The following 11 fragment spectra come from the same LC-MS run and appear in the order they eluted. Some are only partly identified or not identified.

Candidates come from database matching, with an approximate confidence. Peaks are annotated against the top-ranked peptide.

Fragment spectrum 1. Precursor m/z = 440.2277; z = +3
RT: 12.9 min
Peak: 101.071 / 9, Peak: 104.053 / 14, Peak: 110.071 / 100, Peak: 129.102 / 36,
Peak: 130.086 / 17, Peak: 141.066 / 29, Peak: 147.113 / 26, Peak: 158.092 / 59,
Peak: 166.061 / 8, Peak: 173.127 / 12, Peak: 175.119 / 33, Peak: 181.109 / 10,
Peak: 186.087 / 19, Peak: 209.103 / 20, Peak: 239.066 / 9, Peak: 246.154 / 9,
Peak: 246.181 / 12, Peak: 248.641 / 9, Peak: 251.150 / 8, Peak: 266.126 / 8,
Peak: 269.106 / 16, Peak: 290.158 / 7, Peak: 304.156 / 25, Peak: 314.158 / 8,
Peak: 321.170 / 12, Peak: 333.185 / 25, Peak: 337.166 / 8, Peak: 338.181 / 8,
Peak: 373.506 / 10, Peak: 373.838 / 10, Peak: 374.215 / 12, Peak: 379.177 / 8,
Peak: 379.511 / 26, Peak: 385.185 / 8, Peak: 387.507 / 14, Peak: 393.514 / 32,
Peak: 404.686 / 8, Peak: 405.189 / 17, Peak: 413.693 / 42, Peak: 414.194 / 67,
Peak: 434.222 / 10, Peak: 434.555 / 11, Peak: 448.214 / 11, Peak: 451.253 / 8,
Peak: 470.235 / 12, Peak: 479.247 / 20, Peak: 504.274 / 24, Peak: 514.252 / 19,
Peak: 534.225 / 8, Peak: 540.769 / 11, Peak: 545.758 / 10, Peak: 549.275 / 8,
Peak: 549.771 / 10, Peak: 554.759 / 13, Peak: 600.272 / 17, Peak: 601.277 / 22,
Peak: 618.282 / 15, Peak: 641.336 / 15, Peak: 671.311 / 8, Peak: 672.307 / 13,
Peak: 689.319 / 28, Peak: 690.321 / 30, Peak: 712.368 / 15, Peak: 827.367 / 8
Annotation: 101.071 is immonium Q | 110.071 is immonium H | 158.092 is y(1)-NH3 | 175.119 is y(1) | 304.156 is y(2) | 321.170 is y(5)^2 | 338.181 is int. HSL | 434.222 is p-H2O^3 | 434.555 is p-NH3^3 | 479.247 is b(4) | 504.274 is y(4) | 641.336 is y(5) | 712.368 is y(6)
Call: RGQHQAHSLER
ID confidence: 98%

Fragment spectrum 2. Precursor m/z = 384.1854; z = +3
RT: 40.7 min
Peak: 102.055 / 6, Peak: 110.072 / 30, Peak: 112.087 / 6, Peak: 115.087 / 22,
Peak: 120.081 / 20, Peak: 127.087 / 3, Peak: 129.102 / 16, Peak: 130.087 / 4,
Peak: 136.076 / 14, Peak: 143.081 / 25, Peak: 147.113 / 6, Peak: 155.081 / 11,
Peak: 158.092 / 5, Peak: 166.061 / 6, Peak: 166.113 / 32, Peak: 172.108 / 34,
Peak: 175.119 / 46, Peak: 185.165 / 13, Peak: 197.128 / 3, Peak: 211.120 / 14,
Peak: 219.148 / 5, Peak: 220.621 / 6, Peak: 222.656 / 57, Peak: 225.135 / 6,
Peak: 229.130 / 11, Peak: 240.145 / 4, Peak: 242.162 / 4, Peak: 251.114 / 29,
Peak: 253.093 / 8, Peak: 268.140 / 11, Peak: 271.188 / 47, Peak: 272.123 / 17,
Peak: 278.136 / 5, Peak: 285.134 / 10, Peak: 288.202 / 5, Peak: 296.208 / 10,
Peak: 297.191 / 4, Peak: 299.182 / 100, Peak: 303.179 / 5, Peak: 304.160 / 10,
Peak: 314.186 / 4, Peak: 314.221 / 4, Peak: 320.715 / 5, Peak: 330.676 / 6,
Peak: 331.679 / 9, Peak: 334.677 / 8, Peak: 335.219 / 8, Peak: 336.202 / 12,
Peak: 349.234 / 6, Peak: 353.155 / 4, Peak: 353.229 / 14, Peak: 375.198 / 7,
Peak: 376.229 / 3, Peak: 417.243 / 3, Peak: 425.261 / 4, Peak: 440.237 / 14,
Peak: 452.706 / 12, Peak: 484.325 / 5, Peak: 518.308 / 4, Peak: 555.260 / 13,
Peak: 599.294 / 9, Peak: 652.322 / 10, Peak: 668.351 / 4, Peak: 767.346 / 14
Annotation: 110.072 is immonium H | 112.087 is immonium R-NH3 | 120.081 is immonium F | 158.092 is y(1)-NH3 | 166.113 is y(2)^2 | 175.119 is y(1) | 219.148 is a(2) | 222.656 is y(3)^2 | 452.706 is y(7)^2 | 652.322 is y(5) | 767.346 is y(6)
Call: VFHDGC(+47.98)LRR
ID confidence: 85%

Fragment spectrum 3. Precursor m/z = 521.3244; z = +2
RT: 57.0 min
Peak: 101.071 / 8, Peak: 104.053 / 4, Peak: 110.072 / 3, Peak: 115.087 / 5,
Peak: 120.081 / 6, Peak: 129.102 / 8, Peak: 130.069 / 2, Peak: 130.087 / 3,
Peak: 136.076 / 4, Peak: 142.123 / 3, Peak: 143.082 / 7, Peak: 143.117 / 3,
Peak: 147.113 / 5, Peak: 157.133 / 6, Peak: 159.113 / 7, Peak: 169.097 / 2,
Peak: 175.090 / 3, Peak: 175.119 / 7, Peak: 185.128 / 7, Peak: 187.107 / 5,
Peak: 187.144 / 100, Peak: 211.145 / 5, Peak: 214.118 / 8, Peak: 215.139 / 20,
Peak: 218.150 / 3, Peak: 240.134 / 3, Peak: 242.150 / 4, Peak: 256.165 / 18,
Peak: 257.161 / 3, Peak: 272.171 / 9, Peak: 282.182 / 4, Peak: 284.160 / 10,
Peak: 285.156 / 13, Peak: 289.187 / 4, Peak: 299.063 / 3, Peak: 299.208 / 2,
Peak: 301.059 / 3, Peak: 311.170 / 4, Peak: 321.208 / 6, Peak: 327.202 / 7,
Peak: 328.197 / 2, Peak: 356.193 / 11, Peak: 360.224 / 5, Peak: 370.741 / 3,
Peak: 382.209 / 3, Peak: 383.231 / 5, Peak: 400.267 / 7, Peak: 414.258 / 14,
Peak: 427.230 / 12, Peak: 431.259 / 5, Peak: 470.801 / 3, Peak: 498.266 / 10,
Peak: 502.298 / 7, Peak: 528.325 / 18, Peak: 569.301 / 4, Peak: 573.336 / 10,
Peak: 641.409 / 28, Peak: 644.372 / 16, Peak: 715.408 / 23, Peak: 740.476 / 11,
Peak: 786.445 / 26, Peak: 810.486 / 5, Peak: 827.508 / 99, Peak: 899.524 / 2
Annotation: 101.071 is immonium Q | 159.113 is int. SV-CO | 169.097 is int. SV-H2O | 175.119 is y(1) | 187.107 is int. SV | 187.144 is a(2) | 215.139 is b(2) | 242.150 is int. LQ | 257.161 is int. QK | 272.171 is y(2) | 284.160 is b(3)-H2O | 321.208 is y(5)^2 | 370.741 is y(6)^2 | 383.231 is b(4)-H2O | 400.267 is y(3) | 414.258 is y(7)^2 | 470.801 is y(8)^2 | 528.325 is y(4) | 641.409 is y(5) | 740.476 is y(6) | 810.486 is y(7)-NH3 | 827.508 is y(7)
Call: TISVLQKPR
ID confidence: 99%

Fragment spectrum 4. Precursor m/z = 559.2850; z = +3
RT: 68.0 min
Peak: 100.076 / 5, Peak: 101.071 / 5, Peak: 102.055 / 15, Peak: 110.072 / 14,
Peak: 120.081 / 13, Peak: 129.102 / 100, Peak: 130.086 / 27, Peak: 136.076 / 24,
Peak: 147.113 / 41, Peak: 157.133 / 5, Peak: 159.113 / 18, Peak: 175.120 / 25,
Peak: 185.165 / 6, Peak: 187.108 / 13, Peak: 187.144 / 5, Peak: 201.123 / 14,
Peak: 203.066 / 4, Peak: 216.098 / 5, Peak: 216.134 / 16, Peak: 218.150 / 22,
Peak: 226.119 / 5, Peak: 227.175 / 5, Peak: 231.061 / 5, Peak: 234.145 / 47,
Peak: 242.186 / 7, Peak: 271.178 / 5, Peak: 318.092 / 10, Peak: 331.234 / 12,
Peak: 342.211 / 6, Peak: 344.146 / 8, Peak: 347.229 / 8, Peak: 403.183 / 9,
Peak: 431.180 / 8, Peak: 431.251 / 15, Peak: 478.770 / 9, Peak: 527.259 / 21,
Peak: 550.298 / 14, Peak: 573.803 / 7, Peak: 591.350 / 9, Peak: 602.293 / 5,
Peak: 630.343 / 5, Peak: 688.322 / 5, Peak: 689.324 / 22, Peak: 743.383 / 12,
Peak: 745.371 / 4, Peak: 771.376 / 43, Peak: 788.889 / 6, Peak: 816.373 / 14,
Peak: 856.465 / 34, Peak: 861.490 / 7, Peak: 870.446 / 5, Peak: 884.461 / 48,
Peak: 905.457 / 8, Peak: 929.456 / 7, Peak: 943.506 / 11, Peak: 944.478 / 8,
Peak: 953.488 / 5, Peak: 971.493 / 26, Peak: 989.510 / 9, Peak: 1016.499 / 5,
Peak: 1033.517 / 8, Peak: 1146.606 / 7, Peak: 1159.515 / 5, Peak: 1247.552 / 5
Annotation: 101.071 is immonium Q | 102.055 is immonium E | 159.113 is a(2) | 187.108 is b(2) | 201.123 is y(2)-NH3 | 218.150 is y(2) | 331.234 is y(3) | 573.803 is y(10)^2 | 630.343 is y(11)^2 | 745.371 is y(13)^2 | 788.889 is y(14)^2 | 905.457 is y(8) | 1033.517 is y(9) | 1146.606 is y(10)
Call: VSN(+0.98)DIIQSKEDDIKA
ID confidence: 95%

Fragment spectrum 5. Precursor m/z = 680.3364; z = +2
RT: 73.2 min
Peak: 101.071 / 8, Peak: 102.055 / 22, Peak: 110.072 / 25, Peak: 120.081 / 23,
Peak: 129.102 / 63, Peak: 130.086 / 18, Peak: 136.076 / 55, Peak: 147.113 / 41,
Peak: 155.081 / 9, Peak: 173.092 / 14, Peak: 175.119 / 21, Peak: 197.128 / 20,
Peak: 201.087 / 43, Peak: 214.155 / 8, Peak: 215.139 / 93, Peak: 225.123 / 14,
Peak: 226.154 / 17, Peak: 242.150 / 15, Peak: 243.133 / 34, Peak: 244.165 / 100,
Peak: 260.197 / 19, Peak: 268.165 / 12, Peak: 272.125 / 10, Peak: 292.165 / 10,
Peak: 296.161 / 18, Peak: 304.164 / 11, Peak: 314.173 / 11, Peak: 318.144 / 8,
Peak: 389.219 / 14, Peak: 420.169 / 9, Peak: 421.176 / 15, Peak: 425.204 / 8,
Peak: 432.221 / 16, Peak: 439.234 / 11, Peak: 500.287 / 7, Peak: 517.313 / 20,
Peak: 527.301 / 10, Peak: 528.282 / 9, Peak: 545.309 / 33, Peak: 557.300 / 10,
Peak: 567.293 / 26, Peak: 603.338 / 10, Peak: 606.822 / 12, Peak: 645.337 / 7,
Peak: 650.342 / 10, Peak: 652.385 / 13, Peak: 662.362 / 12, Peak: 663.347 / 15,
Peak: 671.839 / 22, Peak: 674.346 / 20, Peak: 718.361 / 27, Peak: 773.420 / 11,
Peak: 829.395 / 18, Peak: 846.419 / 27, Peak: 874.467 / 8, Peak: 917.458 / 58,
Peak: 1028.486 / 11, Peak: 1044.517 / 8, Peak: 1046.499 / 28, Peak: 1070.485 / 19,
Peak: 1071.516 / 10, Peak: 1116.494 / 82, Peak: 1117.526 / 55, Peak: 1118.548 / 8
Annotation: 101.071 is immonium Q | 102.055 is a(1) | 129.102 is y(1)-H2O | 130.086 is y(1)-NH3 | 147.113 is y(1) | 215.139 is a(2) | 225.123 is b(2)-H2O | 243.133 is b(2) | 260.197 is y(2) | 272.125 is int. AEA | 296.161 is b(3)-H2O | 314.173 is b(3) | 425.204 is b(4)-H2O | 603.338 is y(5) | 718.361 is y(6) | 829.395 is y(7)-NH3 | 846.419 is y(7) | 917.458 is y(8) | 1028.486 is y(9)-H2O | 1046.499 is y(9) | 1117.526 is y(10)
Call: ELAEAQDDS(+27.99)ILK
ID confidence: 85%

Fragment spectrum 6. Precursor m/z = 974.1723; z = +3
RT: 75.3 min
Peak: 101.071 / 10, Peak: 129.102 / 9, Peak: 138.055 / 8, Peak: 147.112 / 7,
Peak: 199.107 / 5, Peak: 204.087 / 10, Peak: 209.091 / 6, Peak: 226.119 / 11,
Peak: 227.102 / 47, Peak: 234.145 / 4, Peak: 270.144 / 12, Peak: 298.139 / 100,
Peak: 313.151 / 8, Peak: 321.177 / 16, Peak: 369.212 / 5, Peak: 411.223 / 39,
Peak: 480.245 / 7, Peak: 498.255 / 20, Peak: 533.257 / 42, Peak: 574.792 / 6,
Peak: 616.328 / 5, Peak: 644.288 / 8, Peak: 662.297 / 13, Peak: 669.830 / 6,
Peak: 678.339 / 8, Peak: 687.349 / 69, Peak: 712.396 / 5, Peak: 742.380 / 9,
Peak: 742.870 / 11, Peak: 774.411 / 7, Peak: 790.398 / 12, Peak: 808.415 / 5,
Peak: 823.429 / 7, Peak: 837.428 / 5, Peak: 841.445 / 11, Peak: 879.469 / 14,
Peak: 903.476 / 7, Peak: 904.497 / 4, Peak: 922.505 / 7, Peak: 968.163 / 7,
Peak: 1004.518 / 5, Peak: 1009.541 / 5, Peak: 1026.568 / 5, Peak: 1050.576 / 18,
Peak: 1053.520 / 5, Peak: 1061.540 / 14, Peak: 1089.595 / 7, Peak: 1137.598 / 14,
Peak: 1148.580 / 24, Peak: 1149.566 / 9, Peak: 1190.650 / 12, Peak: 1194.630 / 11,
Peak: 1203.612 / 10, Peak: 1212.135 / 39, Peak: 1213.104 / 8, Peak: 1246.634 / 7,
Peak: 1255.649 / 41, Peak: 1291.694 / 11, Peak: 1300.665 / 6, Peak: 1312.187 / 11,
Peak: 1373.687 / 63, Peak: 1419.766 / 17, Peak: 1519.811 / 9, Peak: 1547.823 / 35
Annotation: 101.071 is immonium Q | 129.102 is y(1)-H2O | 147.112 is y(1) | 199.107 is a(2) | 209.091 is b(2)-H2O | 226.119 is int. PQ | 227.102 is b(2) | 234.145 is y(2) | 270.144 is a(3) | 298.139 is b(3) | 313.151 is int. SPQ | 321.177 is y(3) | 369.212 is int. PALS | 411.223 is b(4) | 480.245 is b(5)-H2O | 498.255 is b(5) | 533.257 is y(5) | 574.792 is y(11)^2 | 644.288 is y(6)-H2O | 662.297 is y(6) | 678.339 is y(13)-H2O^2 | 687.349 is y(13)^2 | 742.380 is y(14)-H2O^2 | 742.870 is y(14)-NH3^2 | 774.411 is b(14)^2 | 790.398 is y(7) | 879.469 is b(8) | 903.476 is y(8) | 968.163 is p-H2O^3 | 1004.518 is y(9) | 1061.540 is y(10) | 1089.595 is b(10) | 1148.580 is y(11) | 1190.650 is b(11) | 1194.630 is b(22)^2 | 1203.612 is y(22)-NH3^2 | 1212.135 is y(22)^2 | 1246.634 is y(23)-H2O^2 | 1255.649 is y(23)^2 | 1291.694 is b(12) | 1300.665 is b(24)^2 | 1312.187 is y(24)^2 | 1373.687 is y(13) | 1419.766 is b(13) | 1519.811 is a(14) | 1547.823 is b(14)
Call: (+27.99)-TPALSPQRPLTTQQPQSGTLKEPDSSK
ID confidence: 85%

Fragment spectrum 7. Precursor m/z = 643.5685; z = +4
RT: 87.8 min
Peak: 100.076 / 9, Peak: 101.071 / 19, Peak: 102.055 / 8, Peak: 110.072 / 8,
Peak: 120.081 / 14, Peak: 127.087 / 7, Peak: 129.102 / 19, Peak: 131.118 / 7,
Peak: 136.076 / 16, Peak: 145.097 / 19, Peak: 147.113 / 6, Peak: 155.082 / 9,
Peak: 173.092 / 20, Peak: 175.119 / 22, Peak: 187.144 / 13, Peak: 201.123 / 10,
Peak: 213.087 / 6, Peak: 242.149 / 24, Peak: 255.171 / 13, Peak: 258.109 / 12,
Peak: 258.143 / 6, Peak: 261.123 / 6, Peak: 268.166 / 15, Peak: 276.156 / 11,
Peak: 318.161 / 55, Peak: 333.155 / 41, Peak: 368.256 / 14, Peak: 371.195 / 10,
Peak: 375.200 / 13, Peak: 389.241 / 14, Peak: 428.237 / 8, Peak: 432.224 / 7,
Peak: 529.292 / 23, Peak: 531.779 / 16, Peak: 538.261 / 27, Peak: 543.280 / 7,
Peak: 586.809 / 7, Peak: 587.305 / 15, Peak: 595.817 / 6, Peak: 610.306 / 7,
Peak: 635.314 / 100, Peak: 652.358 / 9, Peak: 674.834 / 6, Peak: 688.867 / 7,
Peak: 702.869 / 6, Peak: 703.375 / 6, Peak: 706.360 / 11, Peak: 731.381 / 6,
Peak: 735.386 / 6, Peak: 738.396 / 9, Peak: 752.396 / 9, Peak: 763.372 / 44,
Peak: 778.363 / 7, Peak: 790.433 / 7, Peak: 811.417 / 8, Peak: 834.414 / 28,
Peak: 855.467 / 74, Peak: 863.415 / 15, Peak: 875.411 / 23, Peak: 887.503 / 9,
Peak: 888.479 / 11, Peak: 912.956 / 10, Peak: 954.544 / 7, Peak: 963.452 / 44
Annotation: -
Call: no confident match

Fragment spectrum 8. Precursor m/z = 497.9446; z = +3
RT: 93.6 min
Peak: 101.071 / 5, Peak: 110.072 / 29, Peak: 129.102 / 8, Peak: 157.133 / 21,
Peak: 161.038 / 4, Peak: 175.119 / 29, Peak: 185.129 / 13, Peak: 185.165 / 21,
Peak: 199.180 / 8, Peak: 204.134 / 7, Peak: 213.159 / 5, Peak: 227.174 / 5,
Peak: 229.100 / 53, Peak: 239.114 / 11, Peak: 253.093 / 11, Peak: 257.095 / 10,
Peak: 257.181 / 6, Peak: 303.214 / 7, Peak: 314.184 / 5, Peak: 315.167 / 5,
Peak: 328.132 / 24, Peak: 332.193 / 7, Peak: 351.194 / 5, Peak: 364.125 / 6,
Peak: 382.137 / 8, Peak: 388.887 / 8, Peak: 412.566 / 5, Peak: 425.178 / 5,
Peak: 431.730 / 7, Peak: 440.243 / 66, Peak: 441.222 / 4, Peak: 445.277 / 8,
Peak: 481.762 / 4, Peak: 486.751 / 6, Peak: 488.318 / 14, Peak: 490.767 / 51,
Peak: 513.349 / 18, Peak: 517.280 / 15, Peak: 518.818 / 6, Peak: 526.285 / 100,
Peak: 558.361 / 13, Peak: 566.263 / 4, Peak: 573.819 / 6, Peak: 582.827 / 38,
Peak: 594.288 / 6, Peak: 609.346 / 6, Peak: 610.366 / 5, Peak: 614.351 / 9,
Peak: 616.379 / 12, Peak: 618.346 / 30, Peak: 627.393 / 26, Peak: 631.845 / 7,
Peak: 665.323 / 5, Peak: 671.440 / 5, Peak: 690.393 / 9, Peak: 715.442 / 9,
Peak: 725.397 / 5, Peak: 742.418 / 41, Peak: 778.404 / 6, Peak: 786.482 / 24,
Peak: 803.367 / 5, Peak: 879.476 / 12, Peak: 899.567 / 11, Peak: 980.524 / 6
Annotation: 101.071 is immonium Q | 129.102 is y(1)-H2O | 199.180 is a(2) | 204.134 is y(2) | 227.174 is b(2) | 314.184 is y(3)-H2O | 315.167 is y(3)-NH3 | 332.193 is y(3) | 445.277 is y(4) | 558.361 is y(5) | 671.440 is y(6) | 803.367 is b(7)-H2O
Call: ILDRC(+47.98)ATILLQGK
ID confidence: 35%

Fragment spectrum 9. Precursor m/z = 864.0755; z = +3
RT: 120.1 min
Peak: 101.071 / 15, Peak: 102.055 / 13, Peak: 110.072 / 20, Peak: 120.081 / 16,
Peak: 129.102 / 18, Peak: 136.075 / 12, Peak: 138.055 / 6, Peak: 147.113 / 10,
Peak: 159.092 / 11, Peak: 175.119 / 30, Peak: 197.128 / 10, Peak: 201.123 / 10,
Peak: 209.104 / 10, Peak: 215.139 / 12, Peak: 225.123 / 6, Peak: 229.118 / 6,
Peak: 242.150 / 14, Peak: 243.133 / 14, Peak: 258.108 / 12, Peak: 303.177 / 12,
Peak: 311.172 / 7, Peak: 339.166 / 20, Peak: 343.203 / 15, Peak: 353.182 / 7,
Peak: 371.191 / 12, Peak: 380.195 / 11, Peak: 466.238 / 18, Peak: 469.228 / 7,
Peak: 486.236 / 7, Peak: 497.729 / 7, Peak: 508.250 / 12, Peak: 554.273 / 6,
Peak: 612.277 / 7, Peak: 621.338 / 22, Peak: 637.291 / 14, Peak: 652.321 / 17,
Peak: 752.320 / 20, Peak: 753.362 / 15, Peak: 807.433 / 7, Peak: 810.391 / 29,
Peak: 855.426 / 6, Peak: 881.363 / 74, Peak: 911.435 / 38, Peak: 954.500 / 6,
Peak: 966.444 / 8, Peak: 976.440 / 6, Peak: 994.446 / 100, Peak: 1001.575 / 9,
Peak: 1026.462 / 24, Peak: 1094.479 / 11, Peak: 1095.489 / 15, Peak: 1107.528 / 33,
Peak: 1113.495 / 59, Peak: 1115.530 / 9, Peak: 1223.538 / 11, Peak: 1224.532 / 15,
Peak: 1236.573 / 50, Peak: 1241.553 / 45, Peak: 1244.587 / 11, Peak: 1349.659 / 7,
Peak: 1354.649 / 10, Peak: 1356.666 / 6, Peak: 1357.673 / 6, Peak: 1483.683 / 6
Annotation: 101.071 is immonium Q | 102.055 is a(1) | 110.072 is immonium H | 136.075 is immonium Y | 159.092 is immonium W | 175.119 is y(1) | 215.139 is a(2) | 225.123 is b(2)-H2O | 242.150 is int. IQ | 243.133 is b(2) | 258.108 is int. QE | 303.177 is y(2) | 353.182 is int. EIQ-H2O | 371.191 is int. EIQ | 380.195 is b(3) | 466.238 is y(3) | 497.729 is b(8)^2 | 508.250 is b(4) | 554.273 is b(9)^2 | 612.277 is y(10)-H2O^2 | 637.291 is b(5) | 652.321 is y(4) | 752.320 is b(6) | 753.362 is y(5) | 810.391 is y(6) | 855.426 is y(14)^2 | 881.363 is b(7) | 911.435 is y(7) | 976.440 is b(8)-H2O | 994.446 is b(8) | 1026.462 is y(8) | 1095.489 is y(9)-H2O | 1107.528 is b(9) | 1113.495 is y(9) | 1223.538 is y(10)-H2O | 1224.532 is y(10)-NH3 | 1236.573 is b(10) | 1241.553 is y(10) | 1349.659 is b(11) | 1354.649 is y(11) | 1483.683 is y(12)
Call: (+27.99)-TIHQEDELIEIQSDTGTWYQR
ID confidence: 55%
Not ruled out: T(+27.99)IHQEDELIEIQSDTGTWYQR (20%)

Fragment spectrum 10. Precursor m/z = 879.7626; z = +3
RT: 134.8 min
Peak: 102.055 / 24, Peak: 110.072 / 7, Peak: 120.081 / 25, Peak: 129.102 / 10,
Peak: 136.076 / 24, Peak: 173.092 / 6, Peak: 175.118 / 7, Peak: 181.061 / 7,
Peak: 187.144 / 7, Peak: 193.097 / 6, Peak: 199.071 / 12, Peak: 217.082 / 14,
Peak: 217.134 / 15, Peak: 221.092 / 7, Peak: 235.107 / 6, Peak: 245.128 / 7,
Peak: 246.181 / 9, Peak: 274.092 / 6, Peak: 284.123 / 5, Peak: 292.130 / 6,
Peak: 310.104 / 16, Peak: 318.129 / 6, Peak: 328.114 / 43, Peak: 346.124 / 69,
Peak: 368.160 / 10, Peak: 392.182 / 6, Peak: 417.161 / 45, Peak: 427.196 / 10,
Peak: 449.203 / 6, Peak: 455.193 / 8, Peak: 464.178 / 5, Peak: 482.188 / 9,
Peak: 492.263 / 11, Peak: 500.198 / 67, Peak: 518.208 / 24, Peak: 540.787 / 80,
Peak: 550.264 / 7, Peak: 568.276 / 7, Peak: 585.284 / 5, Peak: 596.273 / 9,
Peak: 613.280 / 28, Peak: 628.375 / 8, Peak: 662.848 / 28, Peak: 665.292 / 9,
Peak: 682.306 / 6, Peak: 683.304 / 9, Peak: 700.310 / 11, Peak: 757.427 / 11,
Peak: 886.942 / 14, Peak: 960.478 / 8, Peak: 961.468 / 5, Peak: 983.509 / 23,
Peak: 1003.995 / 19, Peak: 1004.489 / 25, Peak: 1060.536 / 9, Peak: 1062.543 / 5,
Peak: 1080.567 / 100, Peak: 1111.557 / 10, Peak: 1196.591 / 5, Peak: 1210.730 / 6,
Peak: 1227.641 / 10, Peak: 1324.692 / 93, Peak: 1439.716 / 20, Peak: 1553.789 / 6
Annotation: 102.055 is immonium E | 120.081 is immonium F | 129.102 is y(1)-H2O | 136.076 is immonium Y | 173.092 is int. AT | 193.097 is int. GY-CO | 199.071 is b(2)-H2O | 217.082 is b(2) | 217.134 is int. PF-CO | 221.092 is int. GY | 235.107 is int. SF | 245.128 is int. PF | 246.181 is y(2) | 292.130 is int. SFG | 318.129 is a(3) | 328.114 is b(3)-H2O | 346.124 is b(3) | 368.160 is int. FGY | 392.182 is int. YLD | 417.161 is b(4) | 449.203 is int. GYLD | 455.193 is int. SFGY | 492.263 is y(8)^2 | 500.198 is b(5)-H2O | 518.208 is b(5) | 540.787 is y(9)^2 | 568.276 is int. PFPPE | 613.280 is b(6)-H2O | 628.375 is y(5) | 662.848 is y(11)^2 | 700.310 is b(7)-H2O | 886.942 is y(15)^2 | 960.478 is y(16)^2 | 983.509 is y(8) | 1003.995 is y(17)^2 | 1004.489 is y(17)^2 isotope | 1060.536 is y(18)^2 | 1080.567 is y(9) | 1227.641 is y(10) | 1324.692 is y(11) | 1439.716 is y(12)
Call: (+27.99)-STEATLSFGYLDPFPPEERPEVK
ID confidence: 90%

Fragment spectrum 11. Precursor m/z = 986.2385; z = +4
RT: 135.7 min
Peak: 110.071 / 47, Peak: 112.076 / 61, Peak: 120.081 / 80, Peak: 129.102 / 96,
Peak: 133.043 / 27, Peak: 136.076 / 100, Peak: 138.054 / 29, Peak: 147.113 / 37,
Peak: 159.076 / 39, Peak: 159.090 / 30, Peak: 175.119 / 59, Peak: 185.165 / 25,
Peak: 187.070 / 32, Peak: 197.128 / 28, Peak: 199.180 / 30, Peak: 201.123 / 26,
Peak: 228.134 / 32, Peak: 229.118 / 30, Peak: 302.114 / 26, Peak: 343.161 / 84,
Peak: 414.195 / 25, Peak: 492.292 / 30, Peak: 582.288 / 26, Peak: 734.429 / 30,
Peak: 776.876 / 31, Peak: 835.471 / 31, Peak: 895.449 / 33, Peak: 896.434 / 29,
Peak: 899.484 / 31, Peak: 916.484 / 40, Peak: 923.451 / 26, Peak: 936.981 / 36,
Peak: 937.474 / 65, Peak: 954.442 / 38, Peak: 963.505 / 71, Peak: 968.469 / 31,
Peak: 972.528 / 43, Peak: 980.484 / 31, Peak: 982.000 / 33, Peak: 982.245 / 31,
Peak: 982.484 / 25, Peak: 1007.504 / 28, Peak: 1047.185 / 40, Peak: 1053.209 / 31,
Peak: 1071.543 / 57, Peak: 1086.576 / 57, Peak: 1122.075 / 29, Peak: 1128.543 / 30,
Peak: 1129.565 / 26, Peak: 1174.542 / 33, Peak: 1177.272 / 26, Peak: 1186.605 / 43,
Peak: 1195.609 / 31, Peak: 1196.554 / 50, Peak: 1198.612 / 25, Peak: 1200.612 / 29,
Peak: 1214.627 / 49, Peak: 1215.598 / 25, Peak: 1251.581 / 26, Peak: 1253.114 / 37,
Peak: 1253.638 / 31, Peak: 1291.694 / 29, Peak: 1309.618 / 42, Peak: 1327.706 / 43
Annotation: 110.071 is immonium H | 120.081 is immonium F | 133.043 is immonium C(cam) | 159.076 is a(2) | 175.119 is y(1) | 187.070 is b(2) | 201.123 is int. DL-CO | 228.134 is int. AK(+27.99) | 229.118 is int. DL | 343.161 is b(3) | 414.195 is b(4) | 492.292 is y(4) | 734.429 is y(6) | 776.876 is b(14)^2 | 835.471 is y(7) | 895.449 is a(8) | 899.484 is y(15)^2 | 923.451 is b(8) | 963.505 is y(16)^2 | 972.528 is y(8) | 982.000 is p-NH3^4 | 982.245 is p-NH3^4 isotope | 1071.543 is y(18)^2 | 1086.576 is y(9) | 1122.075 is y(19)^2 | 1186.605 is y(20)-H2O^2 | 1195.609 is y(20)^2 | 1196.554 is b(11) | 1200.612 is y(31)^3 | 1214.627 is y(10) | 1251.581 is b(22)^2 | 1253.114 is y(21)^2 | 1309.618 is b(12) | 1327.706 is y(11)
Call: DAK(+27.99)AC(+57.02)VIHGTDLKDFTSEQIDEILQNHTEIVFAR
ID confidence: 70%
Not ruled out: (+27.99)-DAKAC(+57.02)VIHGTDLKDFTSEQIDEILQNHTEIVFAR (15%)

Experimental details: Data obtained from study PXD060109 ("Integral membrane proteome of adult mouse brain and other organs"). This one is from Mus musculus. The sample: genotype: wild type; material: forebrain; extract: integral membrane fraction (carbonate-extracted); time: adult. The protein sample was treated with trypsin for digestion.